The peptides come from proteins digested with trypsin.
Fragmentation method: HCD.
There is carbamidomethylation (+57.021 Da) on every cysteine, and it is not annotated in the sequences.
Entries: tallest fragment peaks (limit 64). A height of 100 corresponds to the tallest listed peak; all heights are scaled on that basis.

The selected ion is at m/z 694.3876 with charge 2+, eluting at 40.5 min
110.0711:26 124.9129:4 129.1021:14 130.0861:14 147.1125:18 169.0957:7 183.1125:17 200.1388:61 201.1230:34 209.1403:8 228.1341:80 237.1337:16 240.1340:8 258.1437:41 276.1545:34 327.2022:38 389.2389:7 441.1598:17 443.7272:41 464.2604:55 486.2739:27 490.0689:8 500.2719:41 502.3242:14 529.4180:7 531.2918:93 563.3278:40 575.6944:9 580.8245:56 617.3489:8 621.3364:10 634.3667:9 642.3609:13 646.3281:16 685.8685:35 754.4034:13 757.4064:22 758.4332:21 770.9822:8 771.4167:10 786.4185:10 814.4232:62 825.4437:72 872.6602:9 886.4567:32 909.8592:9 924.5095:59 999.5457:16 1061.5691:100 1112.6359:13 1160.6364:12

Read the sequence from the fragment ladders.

Precursor: m/z 694.3876; charge: 2+; neutral mass: 1386.761 Da.

y ions in order from the C-terminus, measured from water plus a proton (19.018):
y1 147.1125: +128.0947 = K
y2 276.1545: +129.0420 = a mass that would fit E
y3 389.2389: +113.0844 = L/I
y4 502.3242: +113.0853 = L/I
y5 617.3489: +115.0247 = D
y6 754.4034: +137.0545 = H
y7 825.4437: +71.0403 = A
y8 924.5095: +99.0658 = V
y9 1061.5691: +137.0596 = H
y10 1160.6364: +99.0673 = V
Interval from the last y ion to the full peptide (MH+): 227.13 = a gap that fits A + R, or L/I + N, or Q + V (order open)

b ions in order from the N-terminus, measured from a proton (1.007):
b2 228.1341: +227.1268 = a gap that fits A + R, or L/I + N, or Q + V (order open)
b3 327.2022: +99.0681 = V
b4 464.2604: +137.0582 = H
b5 563.3278: +99.0674 = V
b6 634.3667: +71.0389 = A
b7 771.4167: +137.0500 = H
b8 886.4567: +115.0400 = D
b9 999.5457: +113.0890 = L/I
b10 1112.6359: +113.0902 = L/I
MH+ - H2O - last b ion: 257.12 = a gap that fits A + W, or E + K (order open)

Putting the steps together: [gap 227.1268]VHVAHDLL[gap 129.0420]K. This is not a full sequence. Mass does not tell L from I, so L stands for either.

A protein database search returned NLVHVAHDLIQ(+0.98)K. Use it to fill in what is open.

- NL: calculated 227.127, observed 227.1268
- Q(+0.98): calculated 129.043, observed 129.0420
The whole peptide comes to 1386.762 Da, against 1386.761 measured.

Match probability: 99%
Peak assignments: 147.1125 is y1; 276.1545 is y2; 389.2389 is y3; 502.3242 is y4; 617.3489 is y5; 754.4034 is y6; 825.4437 is y7; 924.5095 is y8; 1061.5691 is y9; 531.2918 is y9(2+); 1160.6364 is y10; 580.8245 is y10(2+); 228.1341 is b2; 327.2022 is b3; 464.2604 is b4; 563.3278 is b5; 634.3667 is b6; 771.4167 is b7; 886.4567 is b8; 443.7272 is b8(2+); 999.5457 is b9; 500.2719 is b9(2+); 1112.6359 is b10; 621.3364 is b11(2+); 129.1021 is y1-H2O; 130.0861 is y1-NH3; 258.1437 is y2-H2O; 200.1388 is a2; 685.8685 is precursor-NH3(2+); 209.1403 is int VH-CO; 237.1337 is int VH; 110.0711 is immonium H